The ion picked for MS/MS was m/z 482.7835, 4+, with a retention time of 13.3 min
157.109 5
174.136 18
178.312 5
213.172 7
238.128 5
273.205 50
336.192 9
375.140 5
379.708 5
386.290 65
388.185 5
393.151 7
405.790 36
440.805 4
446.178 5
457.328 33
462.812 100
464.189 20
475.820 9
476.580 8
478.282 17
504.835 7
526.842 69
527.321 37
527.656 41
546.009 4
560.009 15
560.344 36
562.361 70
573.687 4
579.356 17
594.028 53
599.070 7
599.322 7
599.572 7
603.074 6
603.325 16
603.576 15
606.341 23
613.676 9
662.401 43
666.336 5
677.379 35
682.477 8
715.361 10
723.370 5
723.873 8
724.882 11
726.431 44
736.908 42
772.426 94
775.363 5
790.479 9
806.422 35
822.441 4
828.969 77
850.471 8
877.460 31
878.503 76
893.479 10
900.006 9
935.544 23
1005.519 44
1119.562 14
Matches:
#1 RVIAKPKNQAEAQKVTF: 0.99
Chemical formula: C86H146N26O24; Precursor mass error: +2.4 ppm; Intensity explained: 81%; Bond coverage: 15 of 16; Source protein: Nectin-2 (NECTIN2, Q92692); Residues: 157-173; Precursor neutral mass: 1927.105 Da; Order not fixed by the main ion series: K5-P6
Labelled peaks: 174.14 -> c1, 273.21 -> c2, 386.29 -> c3, 405.79 -> c7^2+, 457.33 -> c4, 462.81 -> c8^2+, 478.28 -> z4, 526.84 -> c9^2+, 527.32 -> c14^3+, 527.66 -> c14^3+ isotope, 560.34 -> c15^3+, 562.36 -> c10^2+, 594.03 -> c16^3+, 606.34 -> z5, 662.40 -> c12^2+, 677.38 -> z6, 682.48 -> c6, 726.43 -> c13^2+, 736.91 -> z13^2+, 772.43 -> z14^2+, 790.48 -> c14^2+, 806.42 -> z7, 822.44 -> y7, 828.97 -> z15^2+, 877.46 -> z8, 878.50 -> z16^2+, 893.48 -> y8, 1005.52 -> z9, 1119.56 -> z10

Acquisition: The sample material stems from Homo sapiens. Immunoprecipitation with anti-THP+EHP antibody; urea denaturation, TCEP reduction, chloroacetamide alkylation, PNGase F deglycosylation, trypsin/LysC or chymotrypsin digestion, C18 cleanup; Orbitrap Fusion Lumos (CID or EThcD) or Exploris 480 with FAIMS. Sample details: method: Orbitrap Fusion Lumos, chymotrypsin digest, EThcD. Cleaved with chymotrypsin. Ion dissociation was performed by EThcD.